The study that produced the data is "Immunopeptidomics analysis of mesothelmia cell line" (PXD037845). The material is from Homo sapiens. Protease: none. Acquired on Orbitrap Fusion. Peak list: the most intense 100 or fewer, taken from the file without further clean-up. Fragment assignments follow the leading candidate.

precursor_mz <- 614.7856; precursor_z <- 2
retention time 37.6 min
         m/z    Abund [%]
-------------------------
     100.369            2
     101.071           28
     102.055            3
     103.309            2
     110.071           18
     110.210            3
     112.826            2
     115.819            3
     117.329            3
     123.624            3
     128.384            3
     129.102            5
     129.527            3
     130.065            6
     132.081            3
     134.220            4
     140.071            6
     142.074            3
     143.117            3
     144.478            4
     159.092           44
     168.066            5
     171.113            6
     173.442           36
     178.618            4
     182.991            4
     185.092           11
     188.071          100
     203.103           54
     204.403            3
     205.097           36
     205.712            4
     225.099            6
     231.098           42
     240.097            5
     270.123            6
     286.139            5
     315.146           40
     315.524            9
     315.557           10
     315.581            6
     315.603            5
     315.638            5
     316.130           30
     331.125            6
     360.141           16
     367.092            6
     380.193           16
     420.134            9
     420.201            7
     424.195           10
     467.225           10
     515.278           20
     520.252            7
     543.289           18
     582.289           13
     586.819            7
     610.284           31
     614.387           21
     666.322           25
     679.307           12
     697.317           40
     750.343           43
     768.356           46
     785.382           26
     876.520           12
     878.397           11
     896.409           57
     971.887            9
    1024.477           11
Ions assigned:
205.097 y1
231.098 b2
360.141 b3
610.284 b5
697.317 b6
768.356 b7
896.409 b8
1024.477 b9
315.146 y2-H2O
316.130 y2-NH3
679.307 b6-H2O
750.343 b7-H2O
878.397 b8-H2O
203.103 a2
582.289 a5
225.099 int(HS)
380.193 int(ELH)
424.195 int(HSAQ)
467.225 int(ELHS)
101.071 immonium Q
102.055 immonium E
110.071 immonium H
159.092 immonium W
Candidates, best first: {"TEELHSAQQW": "confident"}
Mods: none | Elemental formula: C53H77N15O19 | Precursor error: +3.8 ppm | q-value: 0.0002 | Protein match: Suppressor of fused homolog (SUFU, Q9UMX1) | Residues: 205-214 | Species: Homo sapiens | Order not fixed by the main ion series: T1-E2, L4-H5